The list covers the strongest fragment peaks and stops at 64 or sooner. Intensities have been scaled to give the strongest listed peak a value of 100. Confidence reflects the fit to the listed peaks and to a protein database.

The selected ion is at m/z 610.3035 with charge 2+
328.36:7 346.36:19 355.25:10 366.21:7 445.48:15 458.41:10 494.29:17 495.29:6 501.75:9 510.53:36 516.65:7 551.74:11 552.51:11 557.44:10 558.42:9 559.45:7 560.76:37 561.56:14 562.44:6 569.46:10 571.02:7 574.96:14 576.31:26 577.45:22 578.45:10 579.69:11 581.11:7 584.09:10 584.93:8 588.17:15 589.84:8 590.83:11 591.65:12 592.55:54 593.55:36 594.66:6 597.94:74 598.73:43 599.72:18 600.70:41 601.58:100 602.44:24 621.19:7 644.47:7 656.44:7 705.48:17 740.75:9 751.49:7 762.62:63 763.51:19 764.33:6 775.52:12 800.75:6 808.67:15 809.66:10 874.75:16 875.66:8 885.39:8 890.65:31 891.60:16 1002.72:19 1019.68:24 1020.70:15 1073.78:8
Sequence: VTEQGEMVQAK (0.99)
Precursor mass error: +0.8 ppm
Peak labels:
y(3)-H2O 328.36
y(3) 346.36
y(4) 445.48
b(4) 458.41
y(9)++ 510.53
y(10)++ 560.76
y(5) 576.31
parent-H2O++ 601.58
b(6) 644.47
y(6) 705.48
y(7) 762.62
y(7) iso1 763.51
b(7) 775.52
b(8) 874.75
b(8) iso1 875.66
y(8) 890.65
y(8) iso1 891.60
b(9) 1002.72
y(9) 1019.68
y(9) iso1 1020.70
b(10) 1073.78

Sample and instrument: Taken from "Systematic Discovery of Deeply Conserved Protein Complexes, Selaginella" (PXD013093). Sample from Selaginella moellendorffii. The proteins underwent trypsin digestion. Data were collected on Orbitrap Fusion Lumos. Fragment masses are of low resolution, good to about 0.5 m/z.